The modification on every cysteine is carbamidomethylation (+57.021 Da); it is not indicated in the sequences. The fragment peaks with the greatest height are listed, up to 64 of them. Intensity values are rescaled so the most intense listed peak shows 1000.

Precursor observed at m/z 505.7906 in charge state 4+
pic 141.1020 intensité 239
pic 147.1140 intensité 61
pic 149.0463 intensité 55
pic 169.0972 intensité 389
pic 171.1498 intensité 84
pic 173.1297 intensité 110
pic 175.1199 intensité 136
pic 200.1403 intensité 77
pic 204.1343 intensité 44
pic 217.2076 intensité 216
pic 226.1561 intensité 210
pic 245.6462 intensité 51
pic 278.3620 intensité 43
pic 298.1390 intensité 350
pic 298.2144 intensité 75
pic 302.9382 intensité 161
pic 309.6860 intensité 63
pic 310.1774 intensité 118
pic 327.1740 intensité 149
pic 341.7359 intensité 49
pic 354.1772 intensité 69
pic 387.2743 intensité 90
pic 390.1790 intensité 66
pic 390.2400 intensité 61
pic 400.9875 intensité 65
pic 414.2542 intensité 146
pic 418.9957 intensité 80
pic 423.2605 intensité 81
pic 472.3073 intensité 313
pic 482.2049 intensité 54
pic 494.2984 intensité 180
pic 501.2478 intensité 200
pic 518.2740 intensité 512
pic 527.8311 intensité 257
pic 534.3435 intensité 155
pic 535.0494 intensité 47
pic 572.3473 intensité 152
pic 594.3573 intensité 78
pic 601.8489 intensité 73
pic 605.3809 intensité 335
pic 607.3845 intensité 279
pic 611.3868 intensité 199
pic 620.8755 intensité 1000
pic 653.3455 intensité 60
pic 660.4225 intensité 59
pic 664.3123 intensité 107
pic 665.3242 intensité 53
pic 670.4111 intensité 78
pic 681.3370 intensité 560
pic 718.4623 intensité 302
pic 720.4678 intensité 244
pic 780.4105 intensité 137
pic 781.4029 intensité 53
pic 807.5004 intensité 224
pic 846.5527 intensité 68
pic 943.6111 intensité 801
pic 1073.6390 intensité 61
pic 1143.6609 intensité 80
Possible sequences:
  KAGNFYVPAEPKLAFVIR (secure)
Theoretical neutral mass: 2019.1306 Da | Mass error: +1.3 ppm | Bond coverage: 12 of 17 | Source protein: Large ribosomal subunit protein uL30 (RPL7, P18124) | Location: 77-94 | Taxon: Homo sapiens | Observed mass: 2019.133 Da | Order taken from the database: K1-A2, G3-F5, A9-E10, V16-I17
Assigned peaks: 620.8755: y11++; 943.6111: y8; 681.3370: b6; 518.2740: b5; 169.0972: internal PA; 298.1390: internal PAE; 605.3809: y5; 472.3073: y8++; 718.4623: y6; 527.8311: y9-H2O++; 141.1020: internal PA-CO; 226.1561: internal PK; 501.2478: b5-NH3; 534.3435: y4; 572.3473: y10++; 414.2542: y11+++; 780.4105: b7; 175.1199: y1; 664.3123: b6-NH3; 387.2743: y3; 670.4111: y12++; 200.1403: b2; 354.1772: b4-NH3; 846.5527: y7; 390.1790: internal AGNF; 653.3455: a6; 482.2049: internal GNFY
Likely also present: VVKVANVSLLALYK [z=3] - 147.1140: y1; 310.1774: y2; 423.2605: y3; 494.2984: y4; 607.3845: y5; 611.3868: b6; 720.4678: y6; 807.5004: y7

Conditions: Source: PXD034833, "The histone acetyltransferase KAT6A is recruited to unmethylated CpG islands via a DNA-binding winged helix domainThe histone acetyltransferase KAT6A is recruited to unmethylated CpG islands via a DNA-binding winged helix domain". The sample derives from Homo sapiens. Sample details: strain: HEK293; material: cells; extract: FLAG immunoprecipitation. Proteins were proteolysed with trypsin. Tandem mass spectra were obtained on Q Exactive HF by means of HCD fragmentation.